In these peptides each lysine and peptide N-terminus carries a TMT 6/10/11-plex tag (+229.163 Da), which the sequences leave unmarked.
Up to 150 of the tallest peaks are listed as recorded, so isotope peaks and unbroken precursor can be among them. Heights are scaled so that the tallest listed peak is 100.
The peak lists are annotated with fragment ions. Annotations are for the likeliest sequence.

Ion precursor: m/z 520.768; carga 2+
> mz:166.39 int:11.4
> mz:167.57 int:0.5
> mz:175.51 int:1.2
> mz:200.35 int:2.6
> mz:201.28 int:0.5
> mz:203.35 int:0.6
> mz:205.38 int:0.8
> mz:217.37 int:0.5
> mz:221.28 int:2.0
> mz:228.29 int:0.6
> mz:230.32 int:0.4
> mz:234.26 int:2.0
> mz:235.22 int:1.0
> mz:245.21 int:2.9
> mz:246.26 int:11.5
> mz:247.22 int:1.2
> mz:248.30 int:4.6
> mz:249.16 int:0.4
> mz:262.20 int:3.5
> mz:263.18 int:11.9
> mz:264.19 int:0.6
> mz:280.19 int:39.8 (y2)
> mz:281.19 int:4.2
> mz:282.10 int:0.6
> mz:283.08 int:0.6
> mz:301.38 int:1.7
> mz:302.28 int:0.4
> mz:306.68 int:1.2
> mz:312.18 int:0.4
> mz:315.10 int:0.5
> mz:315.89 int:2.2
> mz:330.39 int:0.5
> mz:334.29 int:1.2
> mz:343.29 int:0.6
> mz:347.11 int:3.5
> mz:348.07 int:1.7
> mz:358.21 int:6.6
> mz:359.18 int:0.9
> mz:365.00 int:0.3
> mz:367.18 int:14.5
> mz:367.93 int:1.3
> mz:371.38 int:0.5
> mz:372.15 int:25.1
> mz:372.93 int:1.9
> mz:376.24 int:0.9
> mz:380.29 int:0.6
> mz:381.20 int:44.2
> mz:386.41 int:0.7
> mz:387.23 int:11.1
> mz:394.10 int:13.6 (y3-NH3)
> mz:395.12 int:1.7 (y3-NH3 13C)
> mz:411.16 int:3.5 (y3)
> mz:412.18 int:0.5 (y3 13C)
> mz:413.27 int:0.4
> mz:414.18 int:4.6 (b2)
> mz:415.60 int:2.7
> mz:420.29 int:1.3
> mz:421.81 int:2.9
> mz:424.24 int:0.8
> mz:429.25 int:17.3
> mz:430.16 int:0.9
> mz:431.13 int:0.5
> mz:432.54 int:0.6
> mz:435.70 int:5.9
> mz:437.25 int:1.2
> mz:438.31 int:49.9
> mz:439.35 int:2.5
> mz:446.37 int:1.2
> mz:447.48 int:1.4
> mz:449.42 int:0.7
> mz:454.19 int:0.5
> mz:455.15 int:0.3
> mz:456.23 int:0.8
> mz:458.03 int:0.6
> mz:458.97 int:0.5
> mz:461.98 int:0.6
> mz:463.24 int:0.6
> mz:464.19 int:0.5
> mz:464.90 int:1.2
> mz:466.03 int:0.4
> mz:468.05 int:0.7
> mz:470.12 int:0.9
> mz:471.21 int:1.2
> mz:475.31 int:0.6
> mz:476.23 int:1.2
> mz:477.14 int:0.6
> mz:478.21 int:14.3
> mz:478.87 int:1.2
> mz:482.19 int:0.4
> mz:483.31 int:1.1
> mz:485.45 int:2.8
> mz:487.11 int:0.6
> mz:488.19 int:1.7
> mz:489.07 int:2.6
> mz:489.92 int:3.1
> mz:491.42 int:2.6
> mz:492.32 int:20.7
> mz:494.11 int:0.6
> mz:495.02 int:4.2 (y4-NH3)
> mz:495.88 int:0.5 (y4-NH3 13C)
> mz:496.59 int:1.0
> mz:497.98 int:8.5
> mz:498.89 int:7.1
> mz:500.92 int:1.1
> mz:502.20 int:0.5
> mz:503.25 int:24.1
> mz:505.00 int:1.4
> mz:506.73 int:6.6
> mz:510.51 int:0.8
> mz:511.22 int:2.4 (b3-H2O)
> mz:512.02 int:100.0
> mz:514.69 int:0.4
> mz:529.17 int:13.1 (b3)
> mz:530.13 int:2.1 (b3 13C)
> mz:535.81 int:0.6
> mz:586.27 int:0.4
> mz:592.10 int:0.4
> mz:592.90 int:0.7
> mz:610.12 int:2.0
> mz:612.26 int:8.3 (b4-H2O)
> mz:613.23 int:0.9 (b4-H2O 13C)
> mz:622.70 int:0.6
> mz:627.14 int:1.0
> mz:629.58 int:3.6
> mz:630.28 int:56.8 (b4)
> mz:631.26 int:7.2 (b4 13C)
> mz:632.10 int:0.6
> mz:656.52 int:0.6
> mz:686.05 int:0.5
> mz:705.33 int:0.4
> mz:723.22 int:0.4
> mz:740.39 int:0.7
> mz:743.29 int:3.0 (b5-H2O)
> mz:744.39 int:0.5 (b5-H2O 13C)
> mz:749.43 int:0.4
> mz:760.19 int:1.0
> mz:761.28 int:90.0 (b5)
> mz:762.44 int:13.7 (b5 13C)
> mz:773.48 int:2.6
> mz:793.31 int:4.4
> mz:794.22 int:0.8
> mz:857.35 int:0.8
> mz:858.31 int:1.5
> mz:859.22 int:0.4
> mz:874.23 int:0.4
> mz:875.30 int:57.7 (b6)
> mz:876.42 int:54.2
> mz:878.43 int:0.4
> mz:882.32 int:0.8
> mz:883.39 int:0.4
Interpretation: ALDTMNF
Probability correct: 99%
Other candidates: none
Elemental formula: C43[13C]4H74N9[15N]O14S
Matched intensity: 36%
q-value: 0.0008
Neutral mass: 1039.521 Da
Termini: one end was not made by the enzyme

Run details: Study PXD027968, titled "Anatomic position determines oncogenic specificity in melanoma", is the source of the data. The material is from Homo sapiens. Digestion protease: trypsin. Peptides were fragmented with CID and the spectra were recorded on Orbitrap Fusion Lumos. Expect fragment mass errors of up to 0.5 m/z.